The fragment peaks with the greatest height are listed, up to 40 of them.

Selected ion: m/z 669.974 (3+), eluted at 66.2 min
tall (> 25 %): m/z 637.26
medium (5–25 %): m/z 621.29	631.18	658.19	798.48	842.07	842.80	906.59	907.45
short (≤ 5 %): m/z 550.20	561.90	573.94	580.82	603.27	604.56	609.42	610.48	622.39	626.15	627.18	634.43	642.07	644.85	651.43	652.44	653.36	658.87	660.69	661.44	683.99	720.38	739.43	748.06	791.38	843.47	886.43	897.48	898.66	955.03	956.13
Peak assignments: y(4) = 550.20, y(5) +A = 621.29, y(6) +V = 720.38, y(7) +A = 791.38, y(12)²⁺ = 683.99, y(13)²⁺ +Q = 748.06, y(14)²⁺ +T = 798.48, y(15)²⁺ +S = 842.07, y(16)²⁺ +E = 906.59, y(17)²⁺ +P = 955.03, y(17)³⁺ = 637.26, y(17)-H2O³⁺ = 631.18, y(5) isotope = 622.39
Candidates: {"VPESTQDEMEAAVASC(+57.02)KR": 0.99}
Mods: carbamidomethylation on C16 | Formula: C80H134N24O32S2 | Calculated mass: 2006.9037 Da | Matched intensity: 70% | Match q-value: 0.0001 | Observed mass: 2006.900 Da

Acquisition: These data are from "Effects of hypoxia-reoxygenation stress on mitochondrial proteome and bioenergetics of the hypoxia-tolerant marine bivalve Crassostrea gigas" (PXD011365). The sample originates from Magallana gigas. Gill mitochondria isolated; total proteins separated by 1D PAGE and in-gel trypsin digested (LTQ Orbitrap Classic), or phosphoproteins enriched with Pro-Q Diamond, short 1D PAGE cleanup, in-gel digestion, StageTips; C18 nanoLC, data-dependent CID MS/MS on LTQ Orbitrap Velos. Conditions of this sample: material: gill mitochondria; extract: phosphoprotein-enriched mitochondrial proteins. Enzymatic digestion was performed using trypsin. The fragmentation method was CID. Fragment masses are of low resolution, good to about 0.5 m/z.